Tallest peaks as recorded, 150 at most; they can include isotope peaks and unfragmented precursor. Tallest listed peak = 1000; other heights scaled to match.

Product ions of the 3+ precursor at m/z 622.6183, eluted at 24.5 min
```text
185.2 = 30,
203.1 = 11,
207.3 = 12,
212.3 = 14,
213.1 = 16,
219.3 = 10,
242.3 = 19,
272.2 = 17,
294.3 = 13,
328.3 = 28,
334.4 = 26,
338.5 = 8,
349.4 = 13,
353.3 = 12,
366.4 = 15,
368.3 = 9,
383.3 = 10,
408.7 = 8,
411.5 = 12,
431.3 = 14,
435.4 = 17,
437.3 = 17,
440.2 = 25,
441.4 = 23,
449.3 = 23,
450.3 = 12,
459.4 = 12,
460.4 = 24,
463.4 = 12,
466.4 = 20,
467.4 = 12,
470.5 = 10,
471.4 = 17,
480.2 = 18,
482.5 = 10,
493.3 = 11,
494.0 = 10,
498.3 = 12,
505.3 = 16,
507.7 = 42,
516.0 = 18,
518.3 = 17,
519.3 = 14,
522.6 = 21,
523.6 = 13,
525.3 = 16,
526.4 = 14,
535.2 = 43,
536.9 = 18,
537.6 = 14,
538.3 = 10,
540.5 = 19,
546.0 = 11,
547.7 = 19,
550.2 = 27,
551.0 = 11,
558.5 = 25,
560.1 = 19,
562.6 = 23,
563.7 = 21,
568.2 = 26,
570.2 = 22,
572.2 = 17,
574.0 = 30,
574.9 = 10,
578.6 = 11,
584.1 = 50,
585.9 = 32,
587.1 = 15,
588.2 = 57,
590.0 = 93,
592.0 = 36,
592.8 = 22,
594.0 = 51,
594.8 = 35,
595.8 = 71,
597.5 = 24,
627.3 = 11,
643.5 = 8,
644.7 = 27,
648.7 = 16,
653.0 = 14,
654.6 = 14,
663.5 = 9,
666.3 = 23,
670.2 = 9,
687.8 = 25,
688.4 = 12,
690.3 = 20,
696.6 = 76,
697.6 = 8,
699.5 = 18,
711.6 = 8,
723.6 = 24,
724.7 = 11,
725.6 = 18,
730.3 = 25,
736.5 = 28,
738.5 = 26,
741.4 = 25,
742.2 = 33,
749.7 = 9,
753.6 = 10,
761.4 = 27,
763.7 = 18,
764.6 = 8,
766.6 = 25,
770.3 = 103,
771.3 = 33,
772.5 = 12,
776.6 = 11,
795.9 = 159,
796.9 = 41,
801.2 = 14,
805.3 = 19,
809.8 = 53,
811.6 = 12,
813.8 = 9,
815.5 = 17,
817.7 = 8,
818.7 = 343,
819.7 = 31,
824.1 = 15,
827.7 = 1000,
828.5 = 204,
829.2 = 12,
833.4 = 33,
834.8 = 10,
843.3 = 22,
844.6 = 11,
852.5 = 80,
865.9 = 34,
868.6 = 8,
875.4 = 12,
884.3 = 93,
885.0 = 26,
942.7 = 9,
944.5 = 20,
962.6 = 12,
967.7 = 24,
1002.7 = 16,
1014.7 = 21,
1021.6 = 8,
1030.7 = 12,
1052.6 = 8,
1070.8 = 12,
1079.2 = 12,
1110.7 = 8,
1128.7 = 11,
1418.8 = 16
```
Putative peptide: VLDM(+15.99)SVHTDETSGETTK - very strong, 99%
Modifications: oxidation on M4; Molecular formula: C75H124N20O33S; Precursor error: -1.6 ppm; Matched intensity: 39%; Bond coverage: 7 of 16; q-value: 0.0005; Neutral mass: 1864.833 Da
Ion assignments: y15++ at 827.7, y15-H2O++ or y15-NH3++ at 818.7, y16++ at 884.3, y16+++ at 590.0, y8+ at 852.5, y13++ at 696.6, b15++ at 809.8, y5+ at 535.2, a2+ at 185.2, b3+ at 328.3, b12++ at 666.3, b9+ at 1014.7

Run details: In terms of species, the sample is from Drosophila melanogaster. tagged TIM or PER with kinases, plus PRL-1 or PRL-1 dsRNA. The sample: strain: S2; material: cells, immunoprecipitated gel band. The protein sample was treated with trypsin for digestion. Acquisition details: instrument LTQ Orbitrap Elite, fragmentation CID. MS2 resolution: low (0.5 m/z tolerance).